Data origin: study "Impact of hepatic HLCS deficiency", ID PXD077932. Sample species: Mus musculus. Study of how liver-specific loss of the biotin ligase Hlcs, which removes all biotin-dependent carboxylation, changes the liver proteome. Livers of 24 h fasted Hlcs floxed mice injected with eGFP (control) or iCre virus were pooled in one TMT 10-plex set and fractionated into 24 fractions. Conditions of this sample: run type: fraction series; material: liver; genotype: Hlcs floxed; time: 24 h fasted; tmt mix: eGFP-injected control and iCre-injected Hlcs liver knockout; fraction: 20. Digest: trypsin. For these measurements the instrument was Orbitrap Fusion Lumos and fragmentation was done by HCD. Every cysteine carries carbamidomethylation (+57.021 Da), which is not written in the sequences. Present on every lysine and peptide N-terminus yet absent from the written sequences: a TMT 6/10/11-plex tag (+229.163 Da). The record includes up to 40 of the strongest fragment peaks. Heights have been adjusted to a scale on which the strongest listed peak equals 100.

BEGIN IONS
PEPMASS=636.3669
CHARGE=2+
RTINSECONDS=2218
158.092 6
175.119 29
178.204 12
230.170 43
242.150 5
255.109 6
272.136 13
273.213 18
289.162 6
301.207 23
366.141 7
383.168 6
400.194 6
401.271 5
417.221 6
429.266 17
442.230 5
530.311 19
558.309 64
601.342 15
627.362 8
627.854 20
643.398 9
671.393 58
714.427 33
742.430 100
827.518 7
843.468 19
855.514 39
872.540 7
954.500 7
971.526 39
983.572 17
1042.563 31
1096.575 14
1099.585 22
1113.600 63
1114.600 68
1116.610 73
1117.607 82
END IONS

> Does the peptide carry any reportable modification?
No.

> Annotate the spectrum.
y1 175.119, y2 289.162, y3 417.221, y5 601.342, y6 714.427, y7 843.468, y8 971.526, b1 301.207, b2 429.266, b3 558.309, b4 671.393, b5 742.430, b6 855.514, b7 983.572, y1-NH3 158.092, y2-NH3 272.136, y3-NH3 400.194, y8-NH3 954.500, a1 273.213, a2 401.271, a4 643.398, a6 827.518, precursor-H2O++ 627.362, precursor-NH3++ 627.854, int LQ 242.150, int QEIA 442.230, intact tag 230.170

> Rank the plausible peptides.
AQEIALQNR (confident)